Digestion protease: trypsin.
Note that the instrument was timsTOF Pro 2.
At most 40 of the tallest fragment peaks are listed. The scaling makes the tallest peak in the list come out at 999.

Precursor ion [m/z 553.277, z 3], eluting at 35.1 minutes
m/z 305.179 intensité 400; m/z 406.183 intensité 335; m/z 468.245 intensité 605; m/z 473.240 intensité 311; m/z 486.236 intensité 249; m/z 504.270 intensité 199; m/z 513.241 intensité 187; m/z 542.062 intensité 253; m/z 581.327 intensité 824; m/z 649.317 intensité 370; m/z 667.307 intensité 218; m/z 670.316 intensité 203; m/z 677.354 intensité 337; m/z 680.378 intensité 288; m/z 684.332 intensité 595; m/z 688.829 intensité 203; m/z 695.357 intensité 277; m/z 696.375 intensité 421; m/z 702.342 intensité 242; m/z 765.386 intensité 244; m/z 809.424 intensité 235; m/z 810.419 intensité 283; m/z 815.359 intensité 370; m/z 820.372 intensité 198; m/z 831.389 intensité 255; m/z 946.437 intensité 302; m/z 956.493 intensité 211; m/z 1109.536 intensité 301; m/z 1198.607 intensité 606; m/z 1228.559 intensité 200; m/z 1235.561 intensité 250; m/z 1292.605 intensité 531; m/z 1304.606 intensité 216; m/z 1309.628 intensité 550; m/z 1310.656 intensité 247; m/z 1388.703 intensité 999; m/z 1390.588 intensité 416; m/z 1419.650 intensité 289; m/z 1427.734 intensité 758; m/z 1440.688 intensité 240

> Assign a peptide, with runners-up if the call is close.
- ETTQKNFNNLYGTK | high

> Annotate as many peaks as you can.
y3 = 305.179; y4 = 468.245; y5 = 581.327; y6-H2O = 677.354; b6-H2O = 684.332; b6 = 702.342; y7 = 809.424; b7-H2O = 831.389; b8-NH3 = 946.437; y8 = 956.493; y10 = 1198.607; y11-NH3 = 1309.628; y12 = 1427.734